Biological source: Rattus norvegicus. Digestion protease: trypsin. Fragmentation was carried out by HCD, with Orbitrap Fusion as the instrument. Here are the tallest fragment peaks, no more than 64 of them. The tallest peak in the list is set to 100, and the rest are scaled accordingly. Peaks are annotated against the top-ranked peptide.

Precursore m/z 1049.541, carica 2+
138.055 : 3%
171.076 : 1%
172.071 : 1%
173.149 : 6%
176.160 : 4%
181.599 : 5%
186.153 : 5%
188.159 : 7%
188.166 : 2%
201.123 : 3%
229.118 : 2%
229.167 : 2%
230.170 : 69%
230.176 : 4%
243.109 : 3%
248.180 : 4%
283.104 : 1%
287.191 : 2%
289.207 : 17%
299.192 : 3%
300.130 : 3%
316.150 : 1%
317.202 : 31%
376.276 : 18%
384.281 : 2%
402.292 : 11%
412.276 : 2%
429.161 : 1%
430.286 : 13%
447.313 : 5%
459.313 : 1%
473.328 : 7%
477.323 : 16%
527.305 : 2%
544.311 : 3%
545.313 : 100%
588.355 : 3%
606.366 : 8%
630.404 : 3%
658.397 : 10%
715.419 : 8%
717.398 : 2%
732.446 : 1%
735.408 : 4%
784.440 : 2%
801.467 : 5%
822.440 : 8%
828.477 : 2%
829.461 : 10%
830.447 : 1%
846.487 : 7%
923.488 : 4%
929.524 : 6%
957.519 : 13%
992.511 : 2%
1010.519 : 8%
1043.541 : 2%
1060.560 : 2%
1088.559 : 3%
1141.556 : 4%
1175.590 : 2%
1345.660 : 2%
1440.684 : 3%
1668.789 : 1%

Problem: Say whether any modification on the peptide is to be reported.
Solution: Yes. Reportable: a TMT 6/10/11-plex tag on the N-terminus and a TMT 6/10/11-plex tag on K15.

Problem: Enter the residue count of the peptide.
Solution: Number of residues: 15.

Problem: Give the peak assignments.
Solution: y1 at 376.276, y2 at 477.323, y3 at 606.366, y4 at 735.408, y5 at 822.440, y6 at 923.488, y7 at 1010.519, y8 at 1141.556, y11 at 1440.684, y13 at 1668.789, b1 at 317.202, b2 at 430.286, b3 at 545.313, b4 at 658.397, b5 at 715.419, b6 at 829.461, b7 at 957.519, b8 at 1088.559, b9 at 1175.590, y2-H2O at 459.313, y3-H2O at 588.355, y4-H2O at 717.398, y7-H2O at 992.511, b2-H2O at 412.276, b3-H2O at 527.305, b11-H2O at 1345.660, a1 at 289.207, a2 at 402.292, a4 at 630.404, a6 at 801.467, a7 at 929.524, a8 at 1060.560, GN internal at 172.071, LD-CO internal at 201.123, LD internal at 229.118, NQ internal at 243.109, GNQ internal at 300.130, tag ion at 230.170

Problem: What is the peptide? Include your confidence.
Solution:
- [TMT6plex]-SLDIGNQMSTSEETK[TMT6plex], 99%

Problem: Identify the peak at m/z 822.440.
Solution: m/z 822.440 = y5; the last 5 residues (SEETK), charge 1+.

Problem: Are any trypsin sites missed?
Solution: The peptide contains none.